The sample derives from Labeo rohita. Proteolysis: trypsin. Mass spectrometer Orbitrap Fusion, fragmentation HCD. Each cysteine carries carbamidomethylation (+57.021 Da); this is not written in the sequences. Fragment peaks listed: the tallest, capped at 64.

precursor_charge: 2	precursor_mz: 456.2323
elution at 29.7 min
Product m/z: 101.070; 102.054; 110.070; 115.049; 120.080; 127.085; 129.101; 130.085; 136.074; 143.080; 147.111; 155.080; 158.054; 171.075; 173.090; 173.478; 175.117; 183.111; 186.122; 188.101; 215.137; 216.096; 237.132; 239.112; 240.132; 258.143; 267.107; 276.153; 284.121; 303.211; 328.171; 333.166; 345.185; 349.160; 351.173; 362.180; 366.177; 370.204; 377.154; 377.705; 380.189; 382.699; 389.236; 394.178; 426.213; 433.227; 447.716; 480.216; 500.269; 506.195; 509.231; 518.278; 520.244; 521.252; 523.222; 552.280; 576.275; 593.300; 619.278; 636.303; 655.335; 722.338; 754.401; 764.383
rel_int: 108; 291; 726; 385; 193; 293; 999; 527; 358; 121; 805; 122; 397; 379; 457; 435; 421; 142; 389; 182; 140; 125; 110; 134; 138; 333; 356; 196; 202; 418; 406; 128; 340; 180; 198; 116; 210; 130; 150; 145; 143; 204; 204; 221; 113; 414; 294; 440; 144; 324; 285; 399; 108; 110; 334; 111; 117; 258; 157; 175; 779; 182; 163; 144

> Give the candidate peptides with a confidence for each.
[Carbamyl]-NVHELEK [good, 90%]

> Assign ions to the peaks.
102.054 → immonium E
110.070 → immonium H
129.101 → y1-H2O
130.085 → y1-NH3
147.111 → y1
158.054 → b1
239.112 → b2-H2O
258.143 → y2-H2O
276.153 → y2
328.171 → y5++
362.180 → internal HEL-H2O
366.177 → internal VHE
377.154 → b3-NH3
377.705 → y6++
380.189 → internal HEL
389.236 → y3
394.178 → b3
447.716 → parent-NH3++
500.269 → y4-H2O
506.195 → b4-NH3
509.231 → internal HELE
518.278 → y4
523.222 → b4
619.278 → b5-NH3
636.303 → b5
655.335 → y5
754.401 → y6